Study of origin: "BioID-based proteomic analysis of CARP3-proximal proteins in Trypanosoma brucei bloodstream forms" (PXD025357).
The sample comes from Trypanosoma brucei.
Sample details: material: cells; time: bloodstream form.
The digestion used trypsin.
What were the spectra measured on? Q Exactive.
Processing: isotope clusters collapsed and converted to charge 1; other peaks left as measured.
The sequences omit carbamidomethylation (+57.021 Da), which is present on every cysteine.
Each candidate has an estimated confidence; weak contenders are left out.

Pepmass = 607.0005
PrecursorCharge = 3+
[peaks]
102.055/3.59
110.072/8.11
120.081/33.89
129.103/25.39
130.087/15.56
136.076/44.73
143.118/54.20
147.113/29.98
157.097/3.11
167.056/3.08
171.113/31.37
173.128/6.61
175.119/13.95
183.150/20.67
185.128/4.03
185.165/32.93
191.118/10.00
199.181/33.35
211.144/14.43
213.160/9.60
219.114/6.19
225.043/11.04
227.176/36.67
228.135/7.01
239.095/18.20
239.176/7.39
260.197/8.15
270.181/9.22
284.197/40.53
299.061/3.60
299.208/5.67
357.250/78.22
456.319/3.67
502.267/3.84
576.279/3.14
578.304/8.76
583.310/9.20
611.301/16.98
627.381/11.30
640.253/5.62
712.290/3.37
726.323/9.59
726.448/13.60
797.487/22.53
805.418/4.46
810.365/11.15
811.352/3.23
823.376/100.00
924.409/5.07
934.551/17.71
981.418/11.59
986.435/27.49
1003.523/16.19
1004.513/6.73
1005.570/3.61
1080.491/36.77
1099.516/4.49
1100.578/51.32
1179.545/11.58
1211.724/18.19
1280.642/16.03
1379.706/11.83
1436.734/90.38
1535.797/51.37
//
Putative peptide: GIIVGVDCAHAVGNVPLK
Certainty: 99%
Modified residues: only the fixed ones
Chemical formula: C80H135N23O23S
Calculated mass: 1817.9822 Da
Share of listed intensity explained: 57%
Cleavages seen: 14 of 17
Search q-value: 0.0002
Protein match: Kynureninase (KYNU, Q38FV7)
Residues: 207-224
Organism: Trypanosoma brucei
Measured neutral mass: 1817.980 Da
Stretches of unproven order: G1-I2, C8-A9, G13-N14
Annotated peaks: 110.072 H immonium | 129.103 y1-H2O | 130.087 y1-NH3 | 143.118 a2 | 147.113 y1 | 157.097 int(VG) | 171.113 b2 | 183.150 int(PL-CO) | 185.165 int(IV-CO) | 199.181 int(II-CO) | 211.144 int(PL) | 213.160 int(IV) | 227.176 int(II) | 228.135 int(AVG) | 260.197 y2 | 270.181 int(IVG) | 284.197 b3 | 357.250 y3 | 456.319 y4 | 583.310 y11++ | 627.381 y6 | 726.448 y7 | 797.487 y8 | 934.551 y9 | 1280.642 y12 | 1379.706 y13 | 1436.734 y14 | 1535.797 y15